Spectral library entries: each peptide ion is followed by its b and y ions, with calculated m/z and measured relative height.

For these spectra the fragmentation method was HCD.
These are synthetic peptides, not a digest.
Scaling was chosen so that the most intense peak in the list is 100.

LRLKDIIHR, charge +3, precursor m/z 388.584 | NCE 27
156.5926;8 <y2++>
175.1190;52 <y1>
213.1346;14 <y3++>
256.1894;2 <b4++>
269.6766;18 <y4++>
270.1924;10 <b2>
312.1779;96 <y2>
313.7029;39 <b5++>
327.1901;10 <y5++>
370.2449;24 <b6++>
391.2376;2 <y6++>
425.2619;100 <y3>
426.7869;3 <b7++>
447.7796;2 <y7++>
495.3164;12 <b8++>
511.3715;23 <b4>
525.8302;4 <y8++>
538.3460;27 <y4>
626.3984;75 <b5>
653.3729;20 <y5>
739.4825;21 <b6>
852.5665;4 <b7>

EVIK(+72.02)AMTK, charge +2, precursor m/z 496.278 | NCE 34
147.1128;35 <y1>
229.1183;34 <b2>
248.1605;36 <y2>
325.6807;8 <y5++>
379.2010;28 <y3>
382.2227;26 <y6++>
450.2381;78 <y4>
650.3542;100 <y5>
763.4382;85 <y6>
862.5067;4 <y7>

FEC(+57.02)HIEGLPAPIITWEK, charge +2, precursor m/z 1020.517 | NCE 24
147.1128;2 <y1>
276.1554;6 <y2>
437.1489;2 <b3>
462.2347;9 <y3>
563.2824;18 <y4>
574.2078;16 <b4>
676.3665;9 <y5>
687.2919;42 <b5>
789.9029;2 <b14++>
802.4457;15 <y14++>
816.3345;28 <b6>
873.3560;11 <b7>
882.4611;34 <y15++>
886.5033;18 <y7>
947.4638;8 <b16++>
957.5404;3 <y8>
986.4400;93 <b8>
1054.5931;100 <y9>
1154.5299;14 <b10>
1167.6772;7 <y10>
1224.6987;28 <y11>
1353.7413;35 <y12>
1364.6667;6 <b12>
1466.8253;9 <y13>
1477.7509;10 <b13>

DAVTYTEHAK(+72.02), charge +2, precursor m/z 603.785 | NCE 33
110.0706;9 <Imm-H>
187.0713;82 <b2>
219.1339;8 <y1>
286.1397;19 <b3>
290.1711;13 <y2>
387.1874;13 <b4>
410.6954;2 <y6++>
427.2299;49 <y3>
461.2193;1 <y7++>
556.2725;9 <y4>
657.3203;43 <y5>
820.3835;55 <y6>
921.4312;100 <y7>
1020.4996;14 <y8>

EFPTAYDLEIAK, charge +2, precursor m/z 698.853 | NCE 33
147.1128;17 <y1>
218.1499;27 <y2>
277.1183;17 <b2>
331.2340;26 <y3>
374.1711;1 <b3>
426.2291;2 <y7++>
460.2766;16 <y4>
475.2187;1 <b4>
512.2715;1 <y9++>
546.2559;4 <b5>
560.7979;69 <y10++>
573.3607;32 <y5>
688.3876;37 <y6>
851.4509;71 <y7>
922.4880;100 <y8>
937.4302;2 <b8>
1023.5357;98 <y9>
1120.5885;62 <y10>

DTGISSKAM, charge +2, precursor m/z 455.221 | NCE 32
150.0583;21 <y1>
217.0819;40 <b2>
221.0954;8 <y2>
274.1034;24 <b3>
318.6729;1 <y6++>
345.1768;4 <b7++>
349.1904;36 <y3>
387.1874;3 <b4>
436.2224;25 <y4>
474.2195;1 <b5>
523.2545;100 <y5>
636.3385;11 <y6>
693.3600;37 <y7>
760.3835;3 <b8>

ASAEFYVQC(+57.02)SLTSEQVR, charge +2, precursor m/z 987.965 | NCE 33
159.0764;9 <b2>
175.1190;68 <y1>
230.1135;32 <b3>
359.1561;17 <b4>
506.2245;11 <b5>
618.3206;12 <y5>
669.2878;11 <b6>
719.3682;26 <y6>
919.4843;30 <y8>
1079.5150;59 <y9>
1207.5736;100 <y10>
1306.6420;63 <y11>
1469.7053;61 <y12>
1616.7737;15 <y13>

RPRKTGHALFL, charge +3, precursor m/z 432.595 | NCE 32
132.1019;16 <y1>
254.1611;1 <b2>
279.1703;27 <y2>
417.2463;18 <b7++>
443.7609;4 <y8++>
452.7648;84 <b8++>
509.3069;100 <b9++>
582.8411;24 <b10++>
696.4264;1 <b6>